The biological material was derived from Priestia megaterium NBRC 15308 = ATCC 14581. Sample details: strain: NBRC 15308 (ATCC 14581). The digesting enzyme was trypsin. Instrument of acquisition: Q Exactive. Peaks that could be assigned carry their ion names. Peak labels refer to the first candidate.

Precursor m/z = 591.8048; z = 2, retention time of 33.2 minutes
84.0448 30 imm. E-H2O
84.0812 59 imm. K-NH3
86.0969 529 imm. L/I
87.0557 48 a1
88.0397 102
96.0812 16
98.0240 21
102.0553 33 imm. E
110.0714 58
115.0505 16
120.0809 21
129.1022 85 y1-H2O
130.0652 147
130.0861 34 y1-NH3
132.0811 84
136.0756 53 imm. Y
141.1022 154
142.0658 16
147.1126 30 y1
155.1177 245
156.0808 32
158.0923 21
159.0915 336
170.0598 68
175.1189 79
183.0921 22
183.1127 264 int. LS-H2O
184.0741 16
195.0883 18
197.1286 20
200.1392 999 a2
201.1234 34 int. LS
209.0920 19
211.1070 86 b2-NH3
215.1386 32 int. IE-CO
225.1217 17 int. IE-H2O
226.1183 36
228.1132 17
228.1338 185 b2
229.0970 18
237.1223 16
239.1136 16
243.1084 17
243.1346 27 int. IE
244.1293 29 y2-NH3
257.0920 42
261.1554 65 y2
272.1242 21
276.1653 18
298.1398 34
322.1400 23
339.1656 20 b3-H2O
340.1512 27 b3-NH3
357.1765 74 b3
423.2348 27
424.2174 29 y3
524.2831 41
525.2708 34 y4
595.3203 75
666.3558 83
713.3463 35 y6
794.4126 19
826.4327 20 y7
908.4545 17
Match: NIELSTTYNK [very high]
Mods: none | Elemental formula: C51H83N13O19 | Monoisotopic mass: 1181.5928 Da | Mass error: +1.9 ppm | Bond coverage: 7 of 9 | Stretches of unproven order: N1-I2, S5-T6
Probably mixed in: WSNQAATFTR (2+), giving y1 175.1189, y2 276.1653, y3 423.2348, y4 524.2831, y5 595.3203, y6 666.3558, y7 794.4126, y8 908.4545